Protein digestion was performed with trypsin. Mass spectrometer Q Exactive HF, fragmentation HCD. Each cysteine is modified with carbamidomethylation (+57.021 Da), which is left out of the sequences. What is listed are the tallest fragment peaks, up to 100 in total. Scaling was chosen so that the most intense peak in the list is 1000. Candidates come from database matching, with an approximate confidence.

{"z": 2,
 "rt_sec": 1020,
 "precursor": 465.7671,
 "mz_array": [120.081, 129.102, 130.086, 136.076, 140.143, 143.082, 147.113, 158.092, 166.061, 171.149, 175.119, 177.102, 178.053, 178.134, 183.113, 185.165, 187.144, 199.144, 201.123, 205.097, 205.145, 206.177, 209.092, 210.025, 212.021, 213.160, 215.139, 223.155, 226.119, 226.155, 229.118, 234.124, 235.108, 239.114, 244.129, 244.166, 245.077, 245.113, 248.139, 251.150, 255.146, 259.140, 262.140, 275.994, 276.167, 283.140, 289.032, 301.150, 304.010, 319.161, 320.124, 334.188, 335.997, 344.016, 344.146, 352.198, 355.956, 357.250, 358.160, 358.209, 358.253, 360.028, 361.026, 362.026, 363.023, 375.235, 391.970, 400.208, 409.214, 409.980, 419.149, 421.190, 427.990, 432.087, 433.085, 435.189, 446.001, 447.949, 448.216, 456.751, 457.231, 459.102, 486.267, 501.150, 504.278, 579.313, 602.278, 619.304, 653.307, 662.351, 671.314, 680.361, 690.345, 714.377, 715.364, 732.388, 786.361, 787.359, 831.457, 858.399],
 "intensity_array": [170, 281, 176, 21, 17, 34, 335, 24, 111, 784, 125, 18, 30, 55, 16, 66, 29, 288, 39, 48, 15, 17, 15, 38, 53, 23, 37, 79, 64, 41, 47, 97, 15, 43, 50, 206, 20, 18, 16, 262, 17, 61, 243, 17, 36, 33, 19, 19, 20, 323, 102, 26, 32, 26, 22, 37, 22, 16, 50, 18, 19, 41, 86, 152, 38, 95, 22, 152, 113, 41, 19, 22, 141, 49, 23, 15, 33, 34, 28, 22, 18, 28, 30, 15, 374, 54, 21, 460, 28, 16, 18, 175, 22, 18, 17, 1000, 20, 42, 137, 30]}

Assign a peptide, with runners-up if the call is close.
VVIDEVTR
Conf.: 99%

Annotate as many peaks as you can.
158.092 [y1-NH3]; 171.149 [a2]; 175.119 [y1]; 183.113 [int VT-H2O]; 185.165 [int VI-CO]; 199.144 [b2]; 201.123 [int VT]; 213.160 [int VI]; 229.118 [int ID]; 244.129 [y4-NH3++]; 245.077 [int DE]; 259.140 [y2-NH3]; 276.167 [y2]; 301.150 [y5-H2O++]; 344.146 [int DEV]; 358.160 [int IDE]; 358.209 [y3-NH3]; 375.235 [y3]; 457.231 [int VIDE]; 486.267 [y4-H2O]; 504.278 [y4]; 602.278 [y5-NH3]; 619.304 [y5]; 714.377 [y6-H2O]; 715.364 [y6-NH3]; 732.388 [y6]; 831.457 [y7]

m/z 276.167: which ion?
m/z 276.167: y2, the last 2 residues (TR), charge 1+.

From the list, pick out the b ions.
b2.

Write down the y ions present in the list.
y1, y2, y3, y4, y5, y6 and y7.

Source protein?
Poly(A)-specific ribonuclease PNLDC1 (PNLDC1, Q8NA58), residues 152 to 159.